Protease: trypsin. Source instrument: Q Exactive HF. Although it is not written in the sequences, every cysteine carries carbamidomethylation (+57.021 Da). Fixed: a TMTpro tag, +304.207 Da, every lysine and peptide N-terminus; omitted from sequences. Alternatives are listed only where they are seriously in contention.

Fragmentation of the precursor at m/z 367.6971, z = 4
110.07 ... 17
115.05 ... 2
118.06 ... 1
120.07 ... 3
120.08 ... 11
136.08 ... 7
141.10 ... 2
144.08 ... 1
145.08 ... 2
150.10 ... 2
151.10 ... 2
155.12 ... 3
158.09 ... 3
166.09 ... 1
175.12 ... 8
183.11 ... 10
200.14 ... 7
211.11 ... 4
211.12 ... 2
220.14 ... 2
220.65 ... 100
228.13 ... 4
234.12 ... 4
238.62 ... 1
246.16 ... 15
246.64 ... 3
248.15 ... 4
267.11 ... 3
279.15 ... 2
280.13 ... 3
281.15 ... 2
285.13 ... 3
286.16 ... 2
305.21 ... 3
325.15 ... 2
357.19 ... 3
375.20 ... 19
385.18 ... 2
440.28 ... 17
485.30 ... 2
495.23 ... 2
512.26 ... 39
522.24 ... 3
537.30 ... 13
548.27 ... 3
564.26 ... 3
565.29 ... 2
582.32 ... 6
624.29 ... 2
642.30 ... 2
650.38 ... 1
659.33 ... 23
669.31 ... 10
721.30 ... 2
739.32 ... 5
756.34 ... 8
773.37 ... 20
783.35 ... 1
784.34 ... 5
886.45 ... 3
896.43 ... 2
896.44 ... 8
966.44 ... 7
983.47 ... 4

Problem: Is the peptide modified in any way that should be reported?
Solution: No, none.

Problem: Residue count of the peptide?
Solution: The peptide has 9 residues.

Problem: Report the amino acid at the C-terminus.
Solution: Arginine [R].

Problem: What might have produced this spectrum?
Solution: YNLNFHEAR 99%

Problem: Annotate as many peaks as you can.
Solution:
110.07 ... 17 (immonium H)
115.05 ... 2 (?)
118.06 ... 1 (?)
120.07 ... 3 (?)
120.08 ... 11 (immonium F)
136.08 ... 7 (immonium Y)
141.10 ... 2 (?)
144.08 ... 1 (?)
145.08 ... 2 (?)
150.10 ... 2 (?)
151.10 ... 2 (?)
155.12 ... 3 (?)
158.09 ... 3 (y(1)-17)
166.09 ... 1 (?)
175.12 ... 8 (y(1))
183.11 ... 10 (?)
200.14 ... 7 (int. NL-28)
211.11 ... 4 (?)
211.12 ... 2 (?)
220.14 ... 2 (?)
220.65 ... 100 (?)
228.13 ... 4 (int. NL)
234.12 ... 4 (?)
238.62 ... 1 (?)
246.16 ... 15 (y(2))
246.64 ... 3 (?)
248.15 ... 4 (?)
267.11 ... 3 (int. HE)
279.15 ... 2 (?)
280.13 ... 3 (?)
281.15 ... 2 (?)
285.13 ... 3 (int. FH)
286.16 ... 2 (?)
305.21 ... 3 (intact tag)
325.15 ... 2 (?)
357.19 ... 3 (y(3)-18)
375.20 ... 19 (y(3))
385.18 ... 2 (?)
440.28 ... 17 (a(1))
485.30 ... 2 (?)
495.23 ... 2 (y(4)-17)
512.26 ... 39 (y(4))
522.24 ... 3 (?)
537.30 ... 13 (?)
548.27 ... 3 (?)
564.26 ... 3 (?)
565.29 ... 2 (b(2)-17)
582.32 ... 6 (b(2))
624.29 ... 2 (?)
642.30 ... 2 (y(5)-17)
650.38 ... 1 (?)
659.33 ... 23 (y(5))
669.31 ... 10 (?)
721.30 ... 2 (?)
739.32 ... 5 (?)
756.34 ... 8 (y(6)-17)
773.37 ... 20 (y(6))
783.35 ... 1 (?)
784.34 ... 5 (?)
886.45 ... 3 (y(7))
896.43 ... 2 (?)
896.44 ... 8 (?)
966.44 ... 7 (?)
983.47 ... 4 (y(8)-17)

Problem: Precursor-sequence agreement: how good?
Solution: Calculation gives m/z 367.6971, hence an error of +0.1 ppm.

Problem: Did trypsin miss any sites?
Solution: There are none.

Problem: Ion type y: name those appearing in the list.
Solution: y1, y2, y3, y4, y5, y6 and y7.

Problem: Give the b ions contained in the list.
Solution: b2.